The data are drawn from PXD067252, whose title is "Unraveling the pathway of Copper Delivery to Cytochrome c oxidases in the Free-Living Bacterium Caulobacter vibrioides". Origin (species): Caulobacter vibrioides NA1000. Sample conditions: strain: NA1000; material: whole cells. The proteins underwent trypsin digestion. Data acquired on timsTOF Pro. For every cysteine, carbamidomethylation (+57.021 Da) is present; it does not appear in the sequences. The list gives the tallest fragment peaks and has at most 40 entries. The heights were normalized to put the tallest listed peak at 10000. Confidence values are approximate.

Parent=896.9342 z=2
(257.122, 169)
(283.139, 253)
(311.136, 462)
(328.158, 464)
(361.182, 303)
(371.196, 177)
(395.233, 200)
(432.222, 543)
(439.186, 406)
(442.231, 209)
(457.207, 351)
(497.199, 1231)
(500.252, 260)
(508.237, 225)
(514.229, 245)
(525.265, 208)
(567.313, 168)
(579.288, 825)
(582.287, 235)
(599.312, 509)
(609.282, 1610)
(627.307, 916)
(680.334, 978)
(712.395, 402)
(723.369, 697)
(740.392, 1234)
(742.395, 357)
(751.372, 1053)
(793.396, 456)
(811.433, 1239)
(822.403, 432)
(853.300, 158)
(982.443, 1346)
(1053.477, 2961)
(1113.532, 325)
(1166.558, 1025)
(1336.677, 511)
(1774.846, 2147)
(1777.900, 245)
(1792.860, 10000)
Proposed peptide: QGAAEGLIACAATFAGER
Match confidence: 0.99
Elemental formula: C75H121N23O26S
Calculated monoisotopic mass: 1791.8574 Da
Matched intensity: 81%
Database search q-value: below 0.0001
Protein match: Tetratricopeptide repeat family protein (CCNA_01396, A0A0H3C996)
Organism: Caulobacter vibrioides
Residues the ladder does not order: Q1-A3, G16-R18
Matched peaks: 361.182 y3+, 432.222 y4+, 579.288 y5+, 680.334 y6+, 751.372 y7+, 822.403 y8+, 982.443 y9+, 1053.477 y10+, 1166.558 y11+, 1336.677 y13+, 257.122 b3+, 328.158 b4+, 457.207 b5+, 514.229 b6+, 627.307 b7+, 740.392 b8+, 811.433 b9+, 1113.532 b12+, 311.136 b4-NH3+, 439.186 b5-H2O+, 497.199 b6-NH3+, 723.369 b8-NH3+, 599.312 a7+, 712.395 a8+, 1792.860 precursor+